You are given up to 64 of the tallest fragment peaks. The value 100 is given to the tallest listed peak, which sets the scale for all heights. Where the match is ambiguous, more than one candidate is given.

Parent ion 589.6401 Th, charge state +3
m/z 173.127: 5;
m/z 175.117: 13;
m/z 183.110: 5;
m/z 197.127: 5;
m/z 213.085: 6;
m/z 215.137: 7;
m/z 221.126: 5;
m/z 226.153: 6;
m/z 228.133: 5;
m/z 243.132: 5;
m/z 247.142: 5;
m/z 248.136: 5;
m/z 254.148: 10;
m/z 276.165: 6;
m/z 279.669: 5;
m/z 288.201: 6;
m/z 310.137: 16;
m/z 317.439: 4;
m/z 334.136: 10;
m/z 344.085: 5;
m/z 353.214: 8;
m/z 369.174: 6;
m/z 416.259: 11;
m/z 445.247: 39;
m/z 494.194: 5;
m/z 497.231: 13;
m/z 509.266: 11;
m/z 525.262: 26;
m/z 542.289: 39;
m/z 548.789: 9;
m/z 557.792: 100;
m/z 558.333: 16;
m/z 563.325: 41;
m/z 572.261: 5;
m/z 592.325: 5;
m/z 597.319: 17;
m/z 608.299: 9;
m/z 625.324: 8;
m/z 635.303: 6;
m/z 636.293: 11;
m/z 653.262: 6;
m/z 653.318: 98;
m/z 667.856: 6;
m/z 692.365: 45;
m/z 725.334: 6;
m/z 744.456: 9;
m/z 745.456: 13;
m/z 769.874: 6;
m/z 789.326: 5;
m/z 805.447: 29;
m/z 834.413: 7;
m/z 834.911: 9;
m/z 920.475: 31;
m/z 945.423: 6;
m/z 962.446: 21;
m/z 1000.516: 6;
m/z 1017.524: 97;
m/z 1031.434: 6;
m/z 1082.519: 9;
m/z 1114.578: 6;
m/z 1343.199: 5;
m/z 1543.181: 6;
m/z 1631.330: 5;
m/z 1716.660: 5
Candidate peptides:
- VPVGD[Carbamidomethyl]QPPDIEFQIR (prob. 0.40)
- [Carbamidomethyl]-VPVGDQPPDIEFQIR (prob. 0.30)
- none of these (prob. 0.30)
Same sequence; the site is what is uncertain.
Neutral mass: 1765.898 Da
Assigned peaks (top candidate):
mz,ion
557.792,y9²⁺
653.318,b6
1017.524,y8
692.365,y5
563.325,y4
920.475,y7
805.447,y6
525.262,b5
962.446,b9
310.137,int. PPD
175.117,y1
636.293,b6-NH3
509.266,y8²⁺
416.259,y3
254.148,int. PVG
548.789,y9-H2O²⁺
834.911,y14²⁺+i
625.324,a6
353.214,b4
215.137,int. IE-CO
834.413,y14²⁺
288.201,y2
213.085,int. PD
1114.578,y9
945.423,b9-NH3
635.303,b6-H2O
243.132,int. IE
197.127,b2

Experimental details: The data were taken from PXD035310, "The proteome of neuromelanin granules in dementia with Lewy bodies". The sample is from Homo sapiens. Exploratory study of the proteome of neuromelanin granules and the surrounding substantia nigra tissue, isolated by laser microdissection from post-mortem brains of dementia with Lewy bodies cases and healthy controls. Global label-free data-dependent proteomics was validated by targeted parallel reaction monitoring. Digestion of the proteins employed trypsin. For these measurements the instrument was Orbitrap Fusion Lumos and fragmentation was done by HCD.